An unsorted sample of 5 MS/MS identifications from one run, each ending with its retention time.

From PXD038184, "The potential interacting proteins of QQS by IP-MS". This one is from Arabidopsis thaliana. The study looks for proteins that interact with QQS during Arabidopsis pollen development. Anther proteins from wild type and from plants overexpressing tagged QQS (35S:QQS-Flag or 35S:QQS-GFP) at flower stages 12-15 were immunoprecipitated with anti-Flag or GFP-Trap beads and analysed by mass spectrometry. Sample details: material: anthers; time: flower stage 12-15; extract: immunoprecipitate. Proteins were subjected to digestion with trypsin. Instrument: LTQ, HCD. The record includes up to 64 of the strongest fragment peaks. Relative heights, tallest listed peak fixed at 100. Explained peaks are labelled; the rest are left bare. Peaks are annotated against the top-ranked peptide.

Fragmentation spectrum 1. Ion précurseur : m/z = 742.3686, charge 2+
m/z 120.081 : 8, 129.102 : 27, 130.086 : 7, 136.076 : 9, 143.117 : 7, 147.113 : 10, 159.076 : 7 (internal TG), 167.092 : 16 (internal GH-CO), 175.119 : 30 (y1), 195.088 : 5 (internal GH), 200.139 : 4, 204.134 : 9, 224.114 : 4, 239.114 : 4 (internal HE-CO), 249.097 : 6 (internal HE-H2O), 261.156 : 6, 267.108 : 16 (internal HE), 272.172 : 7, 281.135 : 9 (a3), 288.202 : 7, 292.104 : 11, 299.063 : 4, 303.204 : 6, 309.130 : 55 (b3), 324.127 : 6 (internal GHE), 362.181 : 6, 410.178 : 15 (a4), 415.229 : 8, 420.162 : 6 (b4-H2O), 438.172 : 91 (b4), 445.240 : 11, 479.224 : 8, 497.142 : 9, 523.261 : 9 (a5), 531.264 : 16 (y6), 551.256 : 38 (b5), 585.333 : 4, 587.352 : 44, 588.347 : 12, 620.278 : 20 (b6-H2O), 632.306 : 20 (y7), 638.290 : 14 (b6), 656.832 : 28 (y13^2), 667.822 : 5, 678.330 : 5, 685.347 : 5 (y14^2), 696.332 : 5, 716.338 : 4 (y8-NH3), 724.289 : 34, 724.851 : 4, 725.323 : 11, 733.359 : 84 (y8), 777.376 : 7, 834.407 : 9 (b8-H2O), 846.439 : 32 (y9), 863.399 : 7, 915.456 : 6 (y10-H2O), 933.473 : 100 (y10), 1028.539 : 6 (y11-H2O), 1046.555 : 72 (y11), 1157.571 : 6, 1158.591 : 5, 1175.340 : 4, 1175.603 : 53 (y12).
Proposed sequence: [Carbamidomethyl]-GGHELSLTTGNAGGR
Estimated confidence: 85%
tR = 13.0 min

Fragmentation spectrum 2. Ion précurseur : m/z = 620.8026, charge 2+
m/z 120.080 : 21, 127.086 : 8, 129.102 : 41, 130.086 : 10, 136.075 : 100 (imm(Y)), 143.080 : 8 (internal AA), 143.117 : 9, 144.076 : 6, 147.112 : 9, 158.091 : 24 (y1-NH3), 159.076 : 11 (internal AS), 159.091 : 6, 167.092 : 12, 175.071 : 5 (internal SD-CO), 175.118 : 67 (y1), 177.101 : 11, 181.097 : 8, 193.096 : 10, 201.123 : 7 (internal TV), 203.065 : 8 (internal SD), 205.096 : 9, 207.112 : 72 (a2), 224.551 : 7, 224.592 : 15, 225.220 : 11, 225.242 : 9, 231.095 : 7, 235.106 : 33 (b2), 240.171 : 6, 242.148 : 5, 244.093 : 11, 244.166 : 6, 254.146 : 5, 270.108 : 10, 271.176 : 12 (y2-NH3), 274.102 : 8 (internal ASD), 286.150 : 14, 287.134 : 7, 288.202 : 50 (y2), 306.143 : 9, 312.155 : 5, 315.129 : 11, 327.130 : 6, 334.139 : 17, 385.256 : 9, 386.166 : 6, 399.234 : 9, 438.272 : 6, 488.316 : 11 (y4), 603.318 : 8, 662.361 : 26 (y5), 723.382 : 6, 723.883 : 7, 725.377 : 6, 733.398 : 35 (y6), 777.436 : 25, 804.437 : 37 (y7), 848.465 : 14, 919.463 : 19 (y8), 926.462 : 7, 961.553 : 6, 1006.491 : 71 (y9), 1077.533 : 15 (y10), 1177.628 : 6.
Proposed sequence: YASDAAC[Propionamide]TVLR
Estimated confidence: 90%
tR = 16.3 min

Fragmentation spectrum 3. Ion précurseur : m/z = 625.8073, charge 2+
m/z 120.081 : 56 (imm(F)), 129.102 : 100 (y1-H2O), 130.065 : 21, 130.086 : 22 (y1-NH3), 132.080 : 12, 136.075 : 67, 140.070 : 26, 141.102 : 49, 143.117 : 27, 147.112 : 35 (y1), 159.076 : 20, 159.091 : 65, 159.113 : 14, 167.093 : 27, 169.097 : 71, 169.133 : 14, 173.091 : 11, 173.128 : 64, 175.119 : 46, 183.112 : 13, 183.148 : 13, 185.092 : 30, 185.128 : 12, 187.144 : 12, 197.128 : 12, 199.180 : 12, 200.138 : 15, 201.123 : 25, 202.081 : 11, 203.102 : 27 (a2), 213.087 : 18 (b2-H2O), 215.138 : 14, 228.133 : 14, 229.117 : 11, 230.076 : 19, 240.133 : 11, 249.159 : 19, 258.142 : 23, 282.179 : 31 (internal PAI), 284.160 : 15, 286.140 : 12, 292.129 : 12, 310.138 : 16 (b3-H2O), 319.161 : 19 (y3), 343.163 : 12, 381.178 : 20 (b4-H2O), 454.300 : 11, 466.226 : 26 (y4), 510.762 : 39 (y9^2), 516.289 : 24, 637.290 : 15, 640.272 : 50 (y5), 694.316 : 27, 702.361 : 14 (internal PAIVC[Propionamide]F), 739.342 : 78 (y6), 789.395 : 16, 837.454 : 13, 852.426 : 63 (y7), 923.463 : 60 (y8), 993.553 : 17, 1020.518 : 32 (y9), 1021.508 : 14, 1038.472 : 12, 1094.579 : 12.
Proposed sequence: ETPAIVC[Propionamide]FGDK
Estimated confidence: 90%
tR = 20.7 min

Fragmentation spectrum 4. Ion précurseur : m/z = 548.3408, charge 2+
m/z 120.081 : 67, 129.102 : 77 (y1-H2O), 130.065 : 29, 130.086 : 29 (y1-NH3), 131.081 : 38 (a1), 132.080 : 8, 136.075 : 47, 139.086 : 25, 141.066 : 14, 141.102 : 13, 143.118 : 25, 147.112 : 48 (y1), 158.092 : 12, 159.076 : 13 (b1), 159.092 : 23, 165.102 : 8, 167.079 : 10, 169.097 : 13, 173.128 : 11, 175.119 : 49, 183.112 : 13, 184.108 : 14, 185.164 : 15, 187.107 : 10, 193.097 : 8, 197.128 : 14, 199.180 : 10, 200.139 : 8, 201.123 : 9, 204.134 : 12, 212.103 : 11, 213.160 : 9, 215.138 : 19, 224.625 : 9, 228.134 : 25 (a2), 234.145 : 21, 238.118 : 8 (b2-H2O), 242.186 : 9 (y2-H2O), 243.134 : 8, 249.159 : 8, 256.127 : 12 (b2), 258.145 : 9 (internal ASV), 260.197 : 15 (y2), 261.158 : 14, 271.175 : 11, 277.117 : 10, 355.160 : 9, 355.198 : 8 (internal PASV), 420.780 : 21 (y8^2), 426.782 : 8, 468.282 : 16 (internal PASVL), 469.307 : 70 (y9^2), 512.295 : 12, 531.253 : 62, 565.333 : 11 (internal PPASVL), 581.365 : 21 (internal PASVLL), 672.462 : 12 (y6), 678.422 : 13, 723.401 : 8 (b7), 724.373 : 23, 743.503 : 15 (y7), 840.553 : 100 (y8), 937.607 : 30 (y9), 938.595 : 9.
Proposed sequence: [Carbamidomethyl]-TPPASVLLLK
Estimated confidence: 85%
tR = 23.7 min

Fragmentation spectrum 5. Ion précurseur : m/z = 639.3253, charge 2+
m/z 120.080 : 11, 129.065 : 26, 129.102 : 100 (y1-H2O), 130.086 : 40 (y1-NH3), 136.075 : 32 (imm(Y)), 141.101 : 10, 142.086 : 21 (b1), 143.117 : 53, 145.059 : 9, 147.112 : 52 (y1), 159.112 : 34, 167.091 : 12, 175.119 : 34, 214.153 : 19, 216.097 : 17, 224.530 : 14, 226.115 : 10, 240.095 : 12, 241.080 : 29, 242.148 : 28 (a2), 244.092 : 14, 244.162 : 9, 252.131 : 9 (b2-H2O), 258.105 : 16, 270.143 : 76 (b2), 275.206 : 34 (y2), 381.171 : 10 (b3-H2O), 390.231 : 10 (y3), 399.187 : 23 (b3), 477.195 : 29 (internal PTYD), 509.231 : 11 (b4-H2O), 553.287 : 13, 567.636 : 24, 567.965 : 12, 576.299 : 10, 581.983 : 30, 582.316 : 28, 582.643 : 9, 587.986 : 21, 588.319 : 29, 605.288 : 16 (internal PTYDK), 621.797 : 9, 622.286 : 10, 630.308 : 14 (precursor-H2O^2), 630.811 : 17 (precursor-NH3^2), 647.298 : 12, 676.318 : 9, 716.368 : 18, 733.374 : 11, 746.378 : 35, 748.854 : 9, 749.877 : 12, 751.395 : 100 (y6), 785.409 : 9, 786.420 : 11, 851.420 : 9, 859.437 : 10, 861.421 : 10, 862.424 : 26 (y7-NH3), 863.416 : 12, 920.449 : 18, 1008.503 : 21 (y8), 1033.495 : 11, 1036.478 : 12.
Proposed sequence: [Formyl]-LQEQPTYDKK
Estimated confidence: 90%
tR = 13.5 min